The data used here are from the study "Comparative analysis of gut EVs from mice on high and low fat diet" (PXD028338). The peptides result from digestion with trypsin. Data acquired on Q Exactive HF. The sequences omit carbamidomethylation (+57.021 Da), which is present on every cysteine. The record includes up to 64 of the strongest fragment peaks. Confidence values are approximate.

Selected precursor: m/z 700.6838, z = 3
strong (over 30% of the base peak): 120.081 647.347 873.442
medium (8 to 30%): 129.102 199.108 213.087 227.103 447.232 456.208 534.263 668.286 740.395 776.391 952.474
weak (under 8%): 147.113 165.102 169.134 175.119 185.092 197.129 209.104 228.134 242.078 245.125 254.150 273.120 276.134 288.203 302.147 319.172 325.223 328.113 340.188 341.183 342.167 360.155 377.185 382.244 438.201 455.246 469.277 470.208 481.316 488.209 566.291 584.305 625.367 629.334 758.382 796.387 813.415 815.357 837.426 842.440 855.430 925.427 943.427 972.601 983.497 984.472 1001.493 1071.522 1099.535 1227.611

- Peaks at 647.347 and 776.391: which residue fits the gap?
  The spacing of 129.044 matches glutamate (E), whose residue mass is 129.043.

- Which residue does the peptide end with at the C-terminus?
  Arginine, R.

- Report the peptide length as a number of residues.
  Residues: 21.

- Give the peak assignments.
  - y1, 175.12
- y3, 319.17
- y5, 447.23
- y6, 534.26
- y7, 647.35
- y8, 776.39
- y9, 873.44
- y10, 1001.49
- b4, 382.24
- b5, 481.32
- b7, 625.37
- b8, 740.40
- b10, 952.47
- b11, 1099.54
- b12, 1227.61
- y2-NH3, 245.13
- y3-NH3, 302.15
- y7-H2O, 629.33
- y8-H2O, 758.38
- y9-H2O, 855.43
- y10-H2O, 983.50
- y10-NH3, 984.47
- a2, 129.10
- int PV-CO, 169.13
- int DP-CO, 185.09
- int PV, 197.13
- int PE-CO, 199.11
- int DP, 213.09
- int PE, 227.10
- int PVG, 254.15
- int SGAG, 273.12
- int FQ, 276.13
- int VKP, 325.22
- int DPD, 328.11
- int PEL, 340.19
- int PVGS, 341.18
- int PDF, 360.16
- int PVGSD, 456.21
- imm(F), 120.08

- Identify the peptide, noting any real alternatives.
    GVKPVGSDPDFQPELSGAGSR - firm

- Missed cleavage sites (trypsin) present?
  No missed cleavages.